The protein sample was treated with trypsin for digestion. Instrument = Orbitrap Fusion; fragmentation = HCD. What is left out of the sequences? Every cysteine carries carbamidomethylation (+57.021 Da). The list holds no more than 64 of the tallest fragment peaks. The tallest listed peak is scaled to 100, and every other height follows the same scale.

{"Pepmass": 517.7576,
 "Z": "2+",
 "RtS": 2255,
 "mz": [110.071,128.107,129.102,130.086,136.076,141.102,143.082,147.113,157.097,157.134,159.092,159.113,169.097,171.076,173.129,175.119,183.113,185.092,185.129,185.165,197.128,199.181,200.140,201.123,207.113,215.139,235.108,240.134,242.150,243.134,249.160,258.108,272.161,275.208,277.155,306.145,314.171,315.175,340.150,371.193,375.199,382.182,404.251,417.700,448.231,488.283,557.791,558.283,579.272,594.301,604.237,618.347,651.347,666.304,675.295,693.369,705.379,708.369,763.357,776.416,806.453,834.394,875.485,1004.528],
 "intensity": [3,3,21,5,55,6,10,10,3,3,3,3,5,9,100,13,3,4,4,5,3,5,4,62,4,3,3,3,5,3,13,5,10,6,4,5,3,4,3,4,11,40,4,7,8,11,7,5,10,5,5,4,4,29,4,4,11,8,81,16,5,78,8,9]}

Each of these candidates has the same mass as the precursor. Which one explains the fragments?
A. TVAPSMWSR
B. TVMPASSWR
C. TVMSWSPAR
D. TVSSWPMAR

A
b and y ions matched: 10 for A, 5 for B, 4 for C and 4 for D.

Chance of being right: 99%
Peak annotations:
* 141.102 = int AP-CO
* 157.097 = int PS-CO
* 159.092 = imm W
* 169.097 = int AP
* 173.129 = a2
* 175.119 = y1
* 183.113 = b2-H2O
* 185.092 = int PS
* 201.123 = b2
* 272.161 = b3
* 382.182 = y6++
* 417.700 = y7++
* 448.231 = y3
* 579.272 = y4
* 666.304 = y5
* 763.357 = y6
* 834.394 = y7
Further peaks fit a co-eluting peptide: AAYLQEVASVDEKK (3+), giving b2 143.082, y1 147.113, y2 275.208, b3 306.145, y3 404.251, y5 618.347, y6 705.379, y7 776.416, y8 875.485, y9 1004.528